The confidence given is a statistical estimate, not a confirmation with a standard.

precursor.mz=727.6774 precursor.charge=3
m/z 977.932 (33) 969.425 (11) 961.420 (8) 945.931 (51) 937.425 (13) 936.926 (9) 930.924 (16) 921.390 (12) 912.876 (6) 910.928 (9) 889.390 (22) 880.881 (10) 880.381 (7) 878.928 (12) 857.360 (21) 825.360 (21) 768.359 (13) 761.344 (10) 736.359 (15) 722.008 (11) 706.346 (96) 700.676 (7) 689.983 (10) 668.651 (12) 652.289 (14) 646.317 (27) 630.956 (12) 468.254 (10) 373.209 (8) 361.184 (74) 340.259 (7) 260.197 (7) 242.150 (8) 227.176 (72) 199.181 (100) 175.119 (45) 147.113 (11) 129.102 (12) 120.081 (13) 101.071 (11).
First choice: IILQGSPVVQM[+15.9949]AEDAVDGER with a calcium ion in place of two protons (+37.947 Da); the site is not settled
Match confidence: 40%
Lower-ranked matches: something unlisted [60%]
Annotated peaks: imm. Q 101.071, y1 175.119, a2 199.181, b2 227.176, LQ internal 242.150, b3 340.259, y3 361.184, y6 646.317, y18+++ 652.289, y19+++ 689.983, parent-CH4SO+++ 706.346, parent-NH3+++ 722.008, y7 761.344, y16-CH4SO++ 825.360, y16++ 857.360, y17-CH4SO++ 889.390, y17-NH3++ 912.876, y17++ 921.390, y18-CH4SO++ 945.931, y18-NH3++ 969.425, y18++ 977.932

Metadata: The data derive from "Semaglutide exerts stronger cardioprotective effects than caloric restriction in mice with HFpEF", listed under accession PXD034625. The sample under study is from Mus musculus. Recorded for this sample: material: blood plasma. Proteolysis was carried out with trypsin. The fragmentation method was HCD.